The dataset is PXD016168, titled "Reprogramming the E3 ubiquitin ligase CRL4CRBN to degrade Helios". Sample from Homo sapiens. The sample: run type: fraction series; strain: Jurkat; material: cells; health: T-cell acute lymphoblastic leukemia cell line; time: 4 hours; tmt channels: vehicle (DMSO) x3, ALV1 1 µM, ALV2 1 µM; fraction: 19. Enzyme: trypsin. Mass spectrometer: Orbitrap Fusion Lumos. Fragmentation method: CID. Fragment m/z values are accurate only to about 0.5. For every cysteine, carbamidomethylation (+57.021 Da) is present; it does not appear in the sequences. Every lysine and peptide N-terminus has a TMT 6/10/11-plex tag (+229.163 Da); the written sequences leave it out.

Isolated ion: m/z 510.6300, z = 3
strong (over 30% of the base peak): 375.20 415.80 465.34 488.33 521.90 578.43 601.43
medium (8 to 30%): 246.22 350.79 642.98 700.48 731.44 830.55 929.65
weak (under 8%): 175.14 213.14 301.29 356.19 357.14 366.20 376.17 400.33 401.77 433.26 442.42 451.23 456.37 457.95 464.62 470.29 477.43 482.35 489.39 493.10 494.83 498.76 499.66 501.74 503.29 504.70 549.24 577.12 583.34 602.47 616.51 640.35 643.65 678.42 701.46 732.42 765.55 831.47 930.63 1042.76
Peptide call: GDTLDVVLLEAR, 0.99
Modified residues: only the fixed ones; Theoretical neutral mass: 1528.8664 Da; Precursor mass error: +1.2 ppm; Matched intensity: 92%; Neutral mass: 1528.868 Da
Fragment ions: y2 at 246.22, y5++ at 301.29, y6++ at 350.79, y3 at 375.20, y3 iso1 at 376.17, y7++ at 400.33, b6++ at 415.80, b7-H2O++ at 456.37, y8++ at 457.95, b7++ at 465.34, y4 at 488.33, y4 iso1 at 489.39, precursor-H2O+++ at 504.70, b8++ at 521.90, b9++ at 578.43, y5 at 601.43, y5 iso1 at 602.47, b4 at 616.51, b10++ at 642.98, b11++ at 678.42, y6 at 700.48, y6 iso1 at 701.46, b5 at 731.44, b5 iso1 at 732.42, b6 at 830.55, b6 iso1 at 831.47, b7 at 929.65, b7 iso1 at 930.63, b8 at 1042.76